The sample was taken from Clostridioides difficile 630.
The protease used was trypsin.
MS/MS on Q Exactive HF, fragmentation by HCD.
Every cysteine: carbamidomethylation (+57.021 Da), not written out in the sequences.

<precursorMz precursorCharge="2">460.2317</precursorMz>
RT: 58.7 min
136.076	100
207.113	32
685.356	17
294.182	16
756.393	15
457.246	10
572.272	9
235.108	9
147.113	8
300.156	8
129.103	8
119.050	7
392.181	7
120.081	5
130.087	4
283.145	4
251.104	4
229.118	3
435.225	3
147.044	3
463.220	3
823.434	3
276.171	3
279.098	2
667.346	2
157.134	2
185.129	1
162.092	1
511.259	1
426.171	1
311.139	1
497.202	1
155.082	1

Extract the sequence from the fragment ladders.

The precursor, m/z 460.2317 with charge state 2+, has neutral mass 918.449 Da.

In the y series, reading runs from the C-terminus and begins at water plus a proton (19.018):
y1 147.113: +128.095 = K
y2 294.182: +147.069 = F
y3 457.246: +163.064 = Y
y4 572.272: +115.026 = D
y5 685.356: +113.084 = L/I
y6 756.393: +71.037 = A
Final y -> MH+: 163.06 = Y

b series, reading in from the N-terminus, initial value a proton (1.007):
b2 235.108: +234.101 = a gap that fits A + Y, or F + S, or H + P (order open)
b4 463.220: +228.112 = a gap that fits D + L/I, or E + V, or M + P (order open)
Between the last b ion and the whole peptide (MH+ - H2O): 438.23 = a gap, left open

The spectrum is assigned to YALDYFK, calculated mass 918.449 Da. Telling L from I takes more than these masses.

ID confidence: 99%
Ions assigned:
147.113 → y(1)
294.182 → y(2)
457.246 → y(3)
572.272 → y(4)
685.356 → y(5)
756.393 → y(6)
235.108 → b(2)
463.220 → b(4)
129.103 → y(1)-H2O
130.087 → y(1)-NH3
276.171 → y(2)-H2O
667.346 → y(5)-H2O
207.113 → a(2)
435.225 → a(4)
157.134 → AL-CO internal
185.129 → AL internal
229.118 → LD internal
251.104 → DY-CO internal
279.098 → DY internal
283.145 → YF-CO internal
300.156 → ALD internal
311.139 → YF internal
392.181 → LDY internal
120.081 → imm F
136.076 → imm Y